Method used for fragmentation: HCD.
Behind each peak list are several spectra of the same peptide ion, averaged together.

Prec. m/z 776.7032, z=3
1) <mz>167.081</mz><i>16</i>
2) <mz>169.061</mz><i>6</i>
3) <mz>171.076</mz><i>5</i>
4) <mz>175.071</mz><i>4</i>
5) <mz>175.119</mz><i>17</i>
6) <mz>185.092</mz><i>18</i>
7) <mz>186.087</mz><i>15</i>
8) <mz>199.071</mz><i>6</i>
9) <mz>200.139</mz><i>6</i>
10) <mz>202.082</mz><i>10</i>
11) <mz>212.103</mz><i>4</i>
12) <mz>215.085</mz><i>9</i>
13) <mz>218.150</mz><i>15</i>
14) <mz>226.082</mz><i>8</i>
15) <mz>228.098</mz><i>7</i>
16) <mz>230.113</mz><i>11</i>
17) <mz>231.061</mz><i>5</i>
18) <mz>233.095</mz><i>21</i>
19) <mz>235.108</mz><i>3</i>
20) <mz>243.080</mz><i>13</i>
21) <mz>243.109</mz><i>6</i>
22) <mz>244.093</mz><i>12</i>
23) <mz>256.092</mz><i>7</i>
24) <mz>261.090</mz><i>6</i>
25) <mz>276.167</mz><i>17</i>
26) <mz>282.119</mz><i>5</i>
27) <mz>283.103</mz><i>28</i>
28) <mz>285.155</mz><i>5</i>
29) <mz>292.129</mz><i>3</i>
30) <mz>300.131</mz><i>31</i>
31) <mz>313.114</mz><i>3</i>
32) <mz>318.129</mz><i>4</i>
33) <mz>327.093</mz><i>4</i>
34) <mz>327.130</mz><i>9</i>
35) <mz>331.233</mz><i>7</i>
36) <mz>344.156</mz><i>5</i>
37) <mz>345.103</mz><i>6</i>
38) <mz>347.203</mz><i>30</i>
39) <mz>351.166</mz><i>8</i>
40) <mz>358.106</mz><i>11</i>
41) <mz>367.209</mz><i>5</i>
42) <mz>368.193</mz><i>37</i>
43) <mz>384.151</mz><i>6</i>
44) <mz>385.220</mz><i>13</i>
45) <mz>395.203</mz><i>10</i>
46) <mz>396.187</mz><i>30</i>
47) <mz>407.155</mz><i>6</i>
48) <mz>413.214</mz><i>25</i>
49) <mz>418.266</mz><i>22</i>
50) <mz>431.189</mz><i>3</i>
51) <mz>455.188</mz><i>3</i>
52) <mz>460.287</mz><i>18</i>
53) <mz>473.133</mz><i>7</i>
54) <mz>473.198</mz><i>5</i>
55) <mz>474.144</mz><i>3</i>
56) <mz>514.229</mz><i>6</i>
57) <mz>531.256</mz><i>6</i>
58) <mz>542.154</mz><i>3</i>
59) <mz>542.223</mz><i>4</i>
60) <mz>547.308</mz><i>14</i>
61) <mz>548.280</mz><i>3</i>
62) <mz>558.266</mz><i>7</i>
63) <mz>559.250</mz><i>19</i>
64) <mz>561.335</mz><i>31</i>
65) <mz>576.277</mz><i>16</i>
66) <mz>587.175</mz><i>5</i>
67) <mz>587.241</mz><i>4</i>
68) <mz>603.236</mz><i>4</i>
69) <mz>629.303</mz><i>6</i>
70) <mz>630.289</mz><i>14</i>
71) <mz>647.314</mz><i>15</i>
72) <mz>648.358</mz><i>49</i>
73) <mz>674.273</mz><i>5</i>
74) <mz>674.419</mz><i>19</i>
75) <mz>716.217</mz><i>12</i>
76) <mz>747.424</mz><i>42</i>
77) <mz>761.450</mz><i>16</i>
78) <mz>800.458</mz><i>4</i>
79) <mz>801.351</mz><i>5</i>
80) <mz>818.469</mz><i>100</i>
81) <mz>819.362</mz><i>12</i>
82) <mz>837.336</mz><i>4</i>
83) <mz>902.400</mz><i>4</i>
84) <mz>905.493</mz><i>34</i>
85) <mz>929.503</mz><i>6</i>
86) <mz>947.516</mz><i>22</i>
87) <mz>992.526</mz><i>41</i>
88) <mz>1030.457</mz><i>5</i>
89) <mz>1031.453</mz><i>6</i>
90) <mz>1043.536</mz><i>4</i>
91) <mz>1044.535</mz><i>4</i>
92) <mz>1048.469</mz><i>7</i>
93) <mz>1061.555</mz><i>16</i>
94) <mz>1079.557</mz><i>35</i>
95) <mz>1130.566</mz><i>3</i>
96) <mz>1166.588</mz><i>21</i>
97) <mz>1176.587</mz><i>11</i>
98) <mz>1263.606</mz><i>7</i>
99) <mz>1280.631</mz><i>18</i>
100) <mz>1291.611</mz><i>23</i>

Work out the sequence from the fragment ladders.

The neutral mass of the precursor (m/z 776.7032, 3+) is 2327.088 Da.

y series (read from the C-terminus; start 19.018, water plus a proton):
y2 218.150: +199.132 = a mass that would fit A + K
y3 331.233: +113.083 = L/I
y4 418.266: +87.033 = S
y5 547.308: +129.042 = E
y6 648.358: +101.050 = T
y7 747.424: +99.066 = V
y8 818.469: +71.045 = A
y9 905.493: +87.024 = S
y10 992.526: +87.033 = S
y11 1079.557: +87.031 = S
y12 1166.588: +87.031 = S
y13 1280.631: +114.043 = N
Step from the final y ion to the whole peptide (MH+): 1047.46 = residues not identified by this step

Series: b; read from: N-terminus; start: a proton (1.007):
b2 186.087: +185.080 = a mass that would fit A + N, or G + Q
b3 300.131: +114.044 = N
b4 413.214: +113.083 = L/I
b5 576.277: +163.063 = Y
b6 647.314: +71.037 = A
b8 819.362: +172.048 = a mass that would fit D + G
b10 1048.469: +229.107 = a mass that would fit Q + T

These singly charged ions give only part of the sequence: {185.080}NLYA{172.048}{229.107}NSSSSAVTESL{199.132}. L is written for L/I.

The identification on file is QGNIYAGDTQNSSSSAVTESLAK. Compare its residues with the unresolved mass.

185.080: QG, 185.080 by calculation
172.048: GD, 172.048 by calculation
229.107: TQ, 229.106 by calculation
199.132: AK, 199.132 by calculation
Calculated mass 2327.088 Da; observed 2327.088 Da.

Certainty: 99%
Interpreted peaks:
y2 +AK 218.150
y3 +L 331.233
y4 +S 418.266
y5 +E 547.308
y6 +T 648.358
y7 +V 747.424
y8 +A 818.469
y9 +S 905.493
y10 +S 992.526
y11 +S 1079.557
y12 +S 1166.588
y13 +N 1280.631
b2 +QG 186.087
b3 +N 300.131
b4 +I 413.214
b5 +Y 576.277
b6 +A 647.314
b8 +GD 819.362
b10 +TQ 1048.469
y2-18 200.139
y8-18 800.458
y11-18 1061.555
y13-17 1263.606
b2-17 169.061
b3-18 282.119
b3-17 283.103
b4-18 395.203
b4-17 396.187
b5-18 558.266
b5-17 559.250
b6-18 629.303
b6-17 630.289
b8-18 801.351
b9-18 902.400
b10-18 1030.457
a4 385.220
a5 548.280
int. SS 175.071
int. NS 202.082
int. TQ-18 212.103
int. TQ 230.113
int. YA 235.108
int. QN 243.109
int. AGD 244.093
int. GNI 285.155
int. YAG 292.129
int. TES 318.129
int. TQN 344.156
int. YAGD 407.155
int. TQNS 431.189
b10-18+i 1031.453